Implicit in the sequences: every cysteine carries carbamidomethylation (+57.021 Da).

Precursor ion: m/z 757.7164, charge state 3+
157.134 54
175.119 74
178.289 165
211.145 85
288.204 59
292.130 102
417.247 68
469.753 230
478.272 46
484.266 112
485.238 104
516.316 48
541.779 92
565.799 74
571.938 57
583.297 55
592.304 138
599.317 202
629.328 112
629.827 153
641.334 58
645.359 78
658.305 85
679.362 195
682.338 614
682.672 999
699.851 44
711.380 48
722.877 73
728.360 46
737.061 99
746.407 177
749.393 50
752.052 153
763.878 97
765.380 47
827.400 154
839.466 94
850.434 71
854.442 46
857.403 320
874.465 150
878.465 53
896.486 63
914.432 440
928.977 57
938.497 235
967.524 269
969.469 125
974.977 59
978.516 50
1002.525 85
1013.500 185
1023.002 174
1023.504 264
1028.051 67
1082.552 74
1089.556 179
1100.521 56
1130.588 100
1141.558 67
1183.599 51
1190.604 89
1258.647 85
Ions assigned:
478.27 y4
641.33 y5 +Y
827.40 y7 +GE
914.43 y8 +S
1013.50 y9 +V
1141.56 y10 +Q
629.33 b5
839.47 b7 +PI
896.49 b8 +G
967.52 b9 +A
484.27 b9++
1130.59 b10 +Y
565.80 b10++
1258.65 b11 +Q
629.83 b11++
679.36 b12++ +V
722.88 b13++ +S
850.43 y8-CH4SO
292.13 internal-GAY
Possible sequences:
1) ERTELPIGAYQVSGEYAM[Oxidation]IK (0.99)
PTMs: oxidation on M18
Calculated monoisotopic mass: 2270.1253 Da
Mass error: +0.9 ppm
Cleavages seen: 10 of 19
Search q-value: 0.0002
Protein: Delta-aminolevulinic acid dehydratase (hemB, P0ACB2)
Order not fixed by the main ion series: E1-L5, P6-I7, G14-E15, A17-K20

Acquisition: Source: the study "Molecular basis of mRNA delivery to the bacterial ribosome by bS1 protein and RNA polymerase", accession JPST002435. The biological source of the sample is Escherichia coli. The digesting enzyme was trypsin. The measurements used Orbitrap Fusion Lumos as the mass spectrometer and HCD for fragmentation.